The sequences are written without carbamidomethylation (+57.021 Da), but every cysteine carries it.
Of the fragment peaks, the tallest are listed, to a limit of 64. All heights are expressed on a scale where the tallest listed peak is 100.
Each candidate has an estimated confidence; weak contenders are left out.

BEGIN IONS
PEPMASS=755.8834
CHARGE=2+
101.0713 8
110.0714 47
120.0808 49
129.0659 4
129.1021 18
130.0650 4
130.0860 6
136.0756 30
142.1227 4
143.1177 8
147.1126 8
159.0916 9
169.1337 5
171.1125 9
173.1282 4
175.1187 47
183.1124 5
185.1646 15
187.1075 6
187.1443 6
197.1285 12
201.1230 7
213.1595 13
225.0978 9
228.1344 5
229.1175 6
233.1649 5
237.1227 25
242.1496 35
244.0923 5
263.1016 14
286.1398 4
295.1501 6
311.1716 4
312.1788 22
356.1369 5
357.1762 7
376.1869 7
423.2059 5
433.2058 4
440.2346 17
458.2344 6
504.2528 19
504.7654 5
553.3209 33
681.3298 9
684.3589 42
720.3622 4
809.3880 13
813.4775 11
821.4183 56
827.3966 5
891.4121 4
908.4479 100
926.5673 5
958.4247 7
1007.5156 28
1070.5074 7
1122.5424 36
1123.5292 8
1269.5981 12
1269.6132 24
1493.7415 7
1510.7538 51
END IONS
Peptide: AGIFDVSHMLQHR (confidence 0.99)
Theoretical neutral mass: 1509.7511 Da
Error: +0.8 ppm
Explained intensity: 71%
Bonds covered: 12 of 12
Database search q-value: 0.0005
Protein match: Aminomethyltransferase (DASC09_028200, A0AAV5QMD1)
Location: 48-60
Observed mass: 1509.752 Da
Order not fixed by the main ion series: none
Ions assigned: 175.1187 -> y1 | 312.1788 -> y2 | 440.2346 -> y3 | 553.3209 -> y4 | 684.3589 -> y5 | 821.4183 -> y6 | 908.4479 -> y7 | 1007.5156 -> y8 | 1122.5424 -> y9 | 1269.6132 -> y10 | 720.3622 -> y12^2 | 129.0659 -> b2 | 242.1496 -> b3 | 504.2528 -> b5 | 827.3966 -> b8 | 295.1501 -> y2-NH3 | 423.2059 -> y3-NH3 | 891.4121 -> y7-NH3 | 809.3880 -> b8-H2O | 101.0713 -> a2 | 1510.7538 -> p | 143.1177 -> int. GI-CO | 171.1125 -> int. GI | 187.1075 -> int. VS | 225.0978 -> int. SH | 263.1016 -> int. FD | 356.1369 -> int. SHM | 376.1869 -> int. IFD | 433.2058 -> int. GIFD | 110.0714 -> H immonium | 120.0808 -> F immonium

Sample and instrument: Sample origin: Saccharomycopsis capsularis. Sample conditions: strain: CBS5638; material: cells; time: 3 days (vegetative growth); medium: YPD agar. Protein cleavage by trypsin. Recorded on Q Exactive. Fragment m/z values are singly charged equivalents where a charge could be assigned, and as recorded otherwise.